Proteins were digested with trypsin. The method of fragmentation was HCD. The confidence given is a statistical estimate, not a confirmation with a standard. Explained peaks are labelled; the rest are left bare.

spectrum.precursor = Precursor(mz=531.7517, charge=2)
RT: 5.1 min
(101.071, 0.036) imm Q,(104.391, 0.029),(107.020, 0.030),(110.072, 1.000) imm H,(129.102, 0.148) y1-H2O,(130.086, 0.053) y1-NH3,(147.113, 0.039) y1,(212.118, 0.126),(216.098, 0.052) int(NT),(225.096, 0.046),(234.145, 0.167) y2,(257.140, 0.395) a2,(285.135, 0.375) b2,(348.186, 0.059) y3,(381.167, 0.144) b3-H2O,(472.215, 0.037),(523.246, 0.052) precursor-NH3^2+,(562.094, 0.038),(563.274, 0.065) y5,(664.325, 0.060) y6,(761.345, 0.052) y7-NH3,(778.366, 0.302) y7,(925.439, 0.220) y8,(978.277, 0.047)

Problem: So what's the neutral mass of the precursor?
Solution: 1061.489 Da. Working: subtract the proton mass 1.00728 from the m/z, then multiply by 2.

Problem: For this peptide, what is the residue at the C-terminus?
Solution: K, that is, lysine.

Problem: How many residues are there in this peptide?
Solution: 9 amino acid residues.

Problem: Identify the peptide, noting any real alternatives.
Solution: HFNTSQNSK [99%]

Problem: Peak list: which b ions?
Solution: b2.

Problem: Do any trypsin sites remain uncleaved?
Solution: No.

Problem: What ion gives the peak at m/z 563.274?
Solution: At m/z 563.274 the ion is y5, which denotes the last 5 residues (SQNSK), charge 1+.

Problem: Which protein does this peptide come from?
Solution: Cytochrome C assembly protein (CD630_30100, Q184J9), residues 231 to 239.